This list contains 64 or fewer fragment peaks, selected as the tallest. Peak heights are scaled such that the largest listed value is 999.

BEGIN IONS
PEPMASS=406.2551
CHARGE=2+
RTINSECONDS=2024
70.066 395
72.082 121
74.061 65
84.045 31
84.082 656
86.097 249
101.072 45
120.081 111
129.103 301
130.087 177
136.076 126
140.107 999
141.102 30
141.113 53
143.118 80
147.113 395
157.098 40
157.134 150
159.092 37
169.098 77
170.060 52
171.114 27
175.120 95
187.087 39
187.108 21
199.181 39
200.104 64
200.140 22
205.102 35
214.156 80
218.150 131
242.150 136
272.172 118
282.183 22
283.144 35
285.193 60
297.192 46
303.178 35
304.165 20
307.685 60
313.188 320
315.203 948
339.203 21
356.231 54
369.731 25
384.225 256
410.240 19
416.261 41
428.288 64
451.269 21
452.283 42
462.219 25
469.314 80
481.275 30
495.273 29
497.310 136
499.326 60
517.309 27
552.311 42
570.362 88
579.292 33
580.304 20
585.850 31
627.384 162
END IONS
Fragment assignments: 147.11 y(1) | 218.15 y(2) | 315.20 y(3) | 428.29 y(4) | 499.33 y(5) | 570.36 y(6) | 627.38 y(7) | 242.15 b(2) | 313.19 b(3) | 384.23 b(4) | 497.31 b(5) | 129.10 y(1)-H2O | 130.09 y(1)-NH3 | 200.14 y(2)-H2O | 297.19 y(3)-H2O | 157.13 a(1) | 214.16 a(2) | 285.19 a(3) | 356.23 a(4) | 469.31 a(5) | 141.10 internal PA-CO | 169.10 internal PA | 200.10 internal GAA | 282.18 internal AIP | 70.07 imm(P) | 84.08 imm(K-NH3) | 86.10 imm(L/I)
Likeliest peptide: K[+56.0262]GAAIPAK
Conf.: medium, 75%
Alternatives: [+56.0262]-KGAAIPAK (very low, 10%)
The peaks do not settle the modification site.
Source protein: Nucleolin (NCL, P19338)
Taxon: Homo sapiens
Measured neutral mass: 810.496 Da

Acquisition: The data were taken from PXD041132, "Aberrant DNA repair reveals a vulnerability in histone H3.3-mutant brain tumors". Species: Homo sapiens. Sample details: strain: U2OS; material: cells (histone gel bands from total extract). Proteins were proteolysed with trypsin. Spectra from Q Exactive HF, fragmentation method HCD.